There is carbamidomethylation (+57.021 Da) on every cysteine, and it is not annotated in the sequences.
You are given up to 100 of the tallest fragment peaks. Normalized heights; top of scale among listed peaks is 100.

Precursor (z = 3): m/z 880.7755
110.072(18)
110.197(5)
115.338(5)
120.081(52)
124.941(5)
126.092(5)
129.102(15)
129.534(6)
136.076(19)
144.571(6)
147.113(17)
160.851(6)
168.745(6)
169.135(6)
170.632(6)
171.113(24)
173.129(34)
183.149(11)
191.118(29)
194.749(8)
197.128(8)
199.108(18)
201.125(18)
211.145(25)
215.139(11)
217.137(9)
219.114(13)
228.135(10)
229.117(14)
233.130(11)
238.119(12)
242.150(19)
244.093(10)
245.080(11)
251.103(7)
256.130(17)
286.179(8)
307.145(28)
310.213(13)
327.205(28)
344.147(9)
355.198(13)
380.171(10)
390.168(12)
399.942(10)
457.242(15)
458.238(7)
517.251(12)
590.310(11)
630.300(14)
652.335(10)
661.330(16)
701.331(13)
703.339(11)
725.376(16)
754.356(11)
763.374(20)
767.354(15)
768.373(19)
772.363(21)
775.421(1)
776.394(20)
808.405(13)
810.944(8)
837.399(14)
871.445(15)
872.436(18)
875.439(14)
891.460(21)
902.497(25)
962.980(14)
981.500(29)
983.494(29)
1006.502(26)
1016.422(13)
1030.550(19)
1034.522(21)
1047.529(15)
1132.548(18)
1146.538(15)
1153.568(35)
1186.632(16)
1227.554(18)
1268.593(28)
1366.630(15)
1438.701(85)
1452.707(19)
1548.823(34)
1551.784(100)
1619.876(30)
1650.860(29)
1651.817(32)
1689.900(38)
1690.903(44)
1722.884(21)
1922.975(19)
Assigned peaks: y13 (1551.784); y12 (1438.701); immonium F (120.081); y9 (1153.568); a2 (191.118); y14 (1650.860); y10 (1268.593); y2 (307.145); y8 (1006.502); y7 (891.460); y19(2+) (1034.522); y13(2+) (776.394); y6 (763.374); internal AAV (242.150); internal PTG (256.130); y1 (147.113); y1-18 (129.102); b2 (219.114); internal PTGV (355.198); internal PTG-18 (238.119); internal VDE (344.147)
Top hit: AFPTGVGSMAAVLGLDFDKVDEICK
Assignment confidence: very high
Lower-ranked matches: none
PTMs: only the fixed ones | Molecular formula: C117H186N28O37S2 | Bond coverage: 12 of 24 | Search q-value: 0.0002 | Residues the ladder does not order: A1-F2, P3-V6, G7-A11, G14-L15, V20-I23

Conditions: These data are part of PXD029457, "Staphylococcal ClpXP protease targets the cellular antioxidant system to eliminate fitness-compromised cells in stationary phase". Material from Staphylococcus aureus was analysed. The digest was prepared with trypsin. Which instrument? Orbitrap Fusion Lumos.